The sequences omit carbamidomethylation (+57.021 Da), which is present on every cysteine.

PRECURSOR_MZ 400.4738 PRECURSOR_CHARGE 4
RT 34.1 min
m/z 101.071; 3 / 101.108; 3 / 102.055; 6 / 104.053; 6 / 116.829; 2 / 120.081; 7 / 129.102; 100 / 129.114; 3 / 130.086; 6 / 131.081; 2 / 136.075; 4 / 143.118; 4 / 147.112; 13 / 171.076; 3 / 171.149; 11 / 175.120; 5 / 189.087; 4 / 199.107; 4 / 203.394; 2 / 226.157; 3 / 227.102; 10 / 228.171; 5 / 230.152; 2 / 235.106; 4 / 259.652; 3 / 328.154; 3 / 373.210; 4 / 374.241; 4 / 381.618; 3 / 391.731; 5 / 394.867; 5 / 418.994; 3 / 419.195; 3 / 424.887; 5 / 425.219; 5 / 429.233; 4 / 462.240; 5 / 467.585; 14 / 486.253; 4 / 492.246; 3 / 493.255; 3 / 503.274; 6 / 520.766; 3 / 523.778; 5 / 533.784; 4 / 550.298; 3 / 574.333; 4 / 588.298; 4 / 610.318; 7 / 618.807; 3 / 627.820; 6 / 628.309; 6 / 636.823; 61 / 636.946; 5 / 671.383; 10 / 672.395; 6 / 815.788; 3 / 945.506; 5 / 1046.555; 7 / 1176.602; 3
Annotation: {"y(1)": 147.112, "y(4)": 374.241, "y(5)": 503.274, "y(7) 2+": 373.210, "y(9)": 945.506, "y(10)": 1046.555, "y(10) 2+": 523.778, "y(11) 2+": 588.298, "y(12) 2+": 636.823, "y(12) 3+": 424.887, "y(13) 3+": 467.585, "y(1)-H2O": 129.102, "y(1)-NH3": 130.086, "y(2)-H2O": 228.171, "y(5)-NH3": 486.253, "y(12)-H2O 2+": 627.820, "y(12)-NH3 2+": 628.309, "a(2)": 171.149, "imm(K)": 101.108, "imm(E)": 102.055, "y(12) 3+ isotope": 425.219}
ID: VVKPETAENKEAGVK
Confidence: 99%
Runners-up: none found
Formula: C69H119N19O24 | Precursor mass error: -0.9 ppm | Intensity explained: 64% | Backbone bonds with an ion: 9 of 14 | Precursor neutral mass: 1597.866 Da | Order taken from the database: A7-E8, N9-K10, A12-V14

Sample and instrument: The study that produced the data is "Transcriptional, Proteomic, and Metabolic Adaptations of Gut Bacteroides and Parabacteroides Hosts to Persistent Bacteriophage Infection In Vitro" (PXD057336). Digestion: trypsin. Setup: Orbitrap Exploris 480, HCD.